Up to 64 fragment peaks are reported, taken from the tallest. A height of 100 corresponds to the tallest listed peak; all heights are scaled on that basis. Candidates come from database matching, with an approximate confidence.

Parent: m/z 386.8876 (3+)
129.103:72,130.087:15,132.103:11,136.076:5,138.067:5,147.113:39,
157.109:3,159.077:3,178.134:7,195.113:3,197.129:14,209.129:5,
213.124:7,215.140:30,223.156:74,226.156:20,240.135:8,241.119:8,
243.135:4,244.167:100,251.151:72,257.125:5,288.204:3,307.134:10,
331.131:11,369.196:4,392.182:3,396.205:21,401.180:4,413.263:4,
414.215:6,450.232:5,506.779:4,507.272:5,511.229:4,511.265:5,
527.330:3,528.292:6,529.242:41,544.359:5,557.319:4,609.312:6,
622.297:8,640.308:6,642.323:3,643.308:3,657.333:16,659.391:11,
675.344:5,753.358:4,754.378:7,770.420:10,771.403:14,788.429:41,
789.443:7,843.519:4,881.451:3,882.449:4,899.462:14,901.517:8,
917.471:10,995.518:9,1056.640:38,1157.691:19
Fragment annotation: 132.10 is y1 +L; 544.36 is y4 +RQK; 659.39 is y5 +D; 788.43 is y6 +E; 901.52 is y7 +I; 771.40 is b6; 899.46 is b7 +Q; 450.23 is b7++; 527.33 is y4-NH3; 770.42 is y6-H2O; 506.78 is y8-H2O++; 507.27 is y8-NH3++; 240.14 is b2-H2O; 241.12 is b2-NH3; 754.38 is b6-NH3; 881.45 is b7-H2O
Top candidate: KEIEDRQKL 98%
Theoretical neutral mass: 1157.6404 Da
Cleavages seen: 7 of 8
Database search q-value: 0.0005

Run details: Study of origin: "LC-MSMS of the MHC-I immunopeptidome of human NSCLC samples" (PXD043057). The sample was sourced from Homo sapiens. Recorded for this sample: material: lung tumor tissue; clinical group: non-small cell lung carcinoma; extract: MHC class I immunoprecipitation (W6/32), eluted peptides. Undigested sample; no protease applied. MS used: orbitrap.